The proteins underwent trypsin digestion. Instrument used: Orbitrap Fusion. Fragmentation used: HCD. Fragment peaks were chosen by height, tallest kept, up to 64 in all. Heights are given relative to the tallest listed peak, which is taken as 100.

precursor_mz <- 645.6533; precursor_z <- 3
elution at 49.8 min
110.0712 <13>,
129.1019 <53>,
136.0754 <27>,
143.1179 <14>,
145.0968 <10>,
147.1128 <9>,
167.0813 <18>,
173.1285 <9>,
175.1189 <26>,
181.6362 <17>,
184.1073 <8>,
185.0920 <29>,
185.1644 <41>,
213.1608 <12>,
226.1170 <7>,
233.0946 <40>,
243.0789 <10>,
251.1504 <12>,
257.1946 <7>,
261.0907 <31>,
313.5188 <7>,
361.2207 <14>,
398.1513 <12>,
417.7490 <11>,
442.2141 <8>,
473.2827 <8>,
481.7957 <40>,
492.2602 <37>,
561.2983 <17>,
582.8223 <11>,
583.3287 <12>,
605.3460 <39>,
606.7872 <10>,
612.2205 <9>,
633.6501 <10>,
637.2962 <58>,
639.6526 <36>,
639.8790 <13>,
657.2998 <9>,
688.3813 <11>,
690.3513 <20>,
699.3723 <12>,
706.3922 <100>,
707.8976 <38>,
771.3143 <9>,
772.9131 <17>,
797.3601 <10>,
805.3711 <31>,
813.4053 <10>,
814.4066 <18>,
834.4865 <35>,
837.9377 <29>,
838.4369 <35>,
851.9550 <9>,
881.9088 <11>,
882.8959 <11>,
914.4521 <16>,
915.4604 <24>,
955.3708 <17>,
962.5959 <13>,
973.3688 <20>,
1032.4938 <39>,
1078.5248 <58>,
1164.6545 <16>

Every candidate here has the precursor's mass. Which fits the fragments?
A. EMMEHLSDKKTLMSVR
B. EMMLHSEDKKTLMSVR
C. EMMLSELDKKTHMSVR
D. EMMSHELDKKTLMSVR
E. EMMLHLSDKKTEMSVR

Candidate A: EMMEHLSDKKTLMSVR.

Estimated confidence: 99%
Annotated peaks: y1 175.1189; y3 361.2207; y4 492.2602; y5 605.3460; y6 706.3922; y7 834.4865; y7^2+ 417.7490; y8 962.5959; y8^2+ 481.7957; y10 1164.6545; y10^2+ 582.8223; y12^2+ 707.8976; y14^2+ 837.9377; b2 261.0907; b6 771.3143; b8 973.3688; y6-H2O 688.3813; y8-NH3^2+ 473.2827; y12-NH3^2+ 699.3723; b2-H2O 243.0789; b8-H2O 955.3708; b11-NH3^2+ 657.2998; a2 233.0946; parent-H2O^3+ 639.6526; HL internal 251.1504; MEH internal 398.1513; H immonium 110.0712; y10^2+ iso1 583.3287; y14^2+ iso1 838.4369